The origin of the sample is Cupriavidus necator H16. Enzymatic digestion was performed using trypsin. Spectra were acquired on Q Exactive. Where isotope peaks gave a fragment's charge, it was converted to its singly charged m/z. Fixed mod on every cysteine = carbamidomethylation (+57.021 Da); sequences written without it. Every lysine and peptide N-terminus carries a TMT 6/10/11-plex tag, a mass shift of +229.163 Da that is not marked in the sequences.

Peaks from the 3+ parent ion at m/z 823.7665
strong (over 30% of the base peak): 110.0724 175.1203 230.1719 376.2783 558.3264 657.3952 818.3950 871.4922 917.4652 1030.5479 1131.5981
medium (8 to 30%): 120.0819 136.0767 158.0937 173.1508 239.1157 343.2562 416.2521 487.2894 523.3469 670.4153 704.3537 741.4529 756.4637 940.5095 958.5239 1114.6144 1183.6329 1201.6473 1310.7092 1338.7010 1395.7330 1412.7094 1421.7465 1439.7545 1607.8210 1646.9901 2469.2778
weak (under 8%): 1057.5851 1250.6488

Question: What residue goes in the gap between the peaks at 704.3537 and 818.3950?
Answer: Measured gap 114.0413 versus residue mass 114.0429: a match to asparagine (N).

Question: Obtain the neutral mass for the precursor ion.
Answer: That works out to 2468.278 Da: (m/z − 1.00728) × 3.

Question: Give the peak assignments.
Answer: y1 175.1203, y6 704.3537, y7 818.3950, y8 917.4652, y9 1030.5479, y10 1131.5981, y13 1412.7094, b1 416.2521, b2 487.2894, b3 558.3264, b4 657.3952, b5 756.4637, b6 871.4922, b7 958.5239, b8 1057.5851, b9 1114.6144, b10 1201.6473, b11 1338.7010, b12 1439.7545, y1-NH3 158.0937, y11-H2O 1250.6488, b7-H2O 940.5095, b10-H2O 1183.6329, b12-H2O 1421.7465, a11 1310.7092, internal-HT 239.1157, H immonium 110.0724, intact tag 230.1719

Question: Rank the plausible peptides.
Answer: WAAVVDSVGSHTLVNACAQVR - 0.99

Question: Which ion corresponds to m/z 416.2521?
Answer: The m/z 416.2521 peak is b1, meaning the first residue (W), charge 1+.